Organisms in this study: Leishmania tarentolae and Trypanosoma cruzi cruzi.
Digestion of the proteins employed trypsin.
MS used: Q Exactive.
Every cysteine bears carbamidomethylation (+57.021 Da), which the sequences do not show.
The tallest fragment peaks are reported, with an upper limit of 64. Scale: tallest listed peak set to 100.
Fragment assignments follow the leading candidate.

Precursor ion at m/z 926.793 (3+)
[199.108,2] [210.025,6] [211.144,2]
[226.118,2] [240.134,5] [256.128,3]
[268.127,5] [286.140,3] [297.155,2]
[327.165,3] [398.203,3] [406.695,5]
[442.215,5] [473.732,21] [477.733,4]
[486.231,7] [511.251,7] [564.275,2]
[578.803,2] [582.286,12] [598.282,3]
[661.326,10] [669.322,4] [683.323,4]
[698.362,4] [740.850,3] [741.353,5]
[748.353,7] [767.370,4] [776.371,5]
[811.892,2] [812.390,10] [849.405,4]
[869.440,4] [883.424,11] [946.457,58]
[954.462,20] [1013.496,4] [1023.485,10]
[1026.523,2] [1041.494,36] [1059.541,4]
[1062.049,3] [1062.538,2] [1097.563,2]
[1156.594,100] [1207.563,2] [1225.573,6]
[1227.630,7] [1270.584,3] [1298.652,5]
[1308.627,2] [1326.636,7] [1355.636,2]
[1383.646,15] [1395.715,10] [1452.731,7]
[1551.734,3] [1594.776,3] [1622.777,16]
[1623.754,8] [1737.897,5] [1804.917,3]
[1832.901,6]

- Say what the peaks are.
  y6 (564.275), y7 +P (661.326), y8 +S (748.353), y9 +T (849.405), y10 +P (946.457), y10++ (473.732), y11 +I (1059.541), y12 +P (1156.594), y12++ (578.803), y13 +A (1227.630), y14 +A (1298.652), y15 +P (1395.715), y15++ (698.362), y16 +G (1452.731), y19++ +PST (869.440), b4 (486.231), b7 +PSA (741.353), b8 +A (812.390), b8++ (406.695), b9 +A (883.424), b9++ (442.215), b10 +A (954.462), b10++ (477.733), b11 +S (1041.494), b13 +PS (1225.573), b14 +T (1326.636), b15 +G (1383.646), b16++ +P (740.850), b17 +A (1551.734), b17++ (776.371), b18 +A (1622.777), b18++ (811.892), b20 +PI (1832.901), b11-H2O (1023.485), b13-H2O (1207.563), b14-H2O (1308.627), b15-H2O++ (683.323), b17-H2O++ (767.370), a11 (1013.496), a18 (1594.776), a20 (1804.917), internal-PT (199.108), internal-PI (211.144), internal-GPA (226.118), internal-PAA (240.134), internal-PSA (256.128), internal-PST-H2O (268.127), internal-PST (286.140), internal-GPAA (297.155), internal-PSAA (327.165), internal-PSAAA (398.203), internal-PSTGPA (511.251)

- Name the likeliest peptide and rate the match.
    RAEEPSAAAASPSTGPAAPIPTSPSTSGGR, probability 99%

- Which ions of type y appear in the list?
  y6, y7, y8, y9, y10, y11, y12, y13, y14, y15, y16 and y19.

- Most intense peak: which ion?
  m/z 1156.594 is identified as y12, representing the last 12 residues (PIPTSPSTSGGR), charge 1+.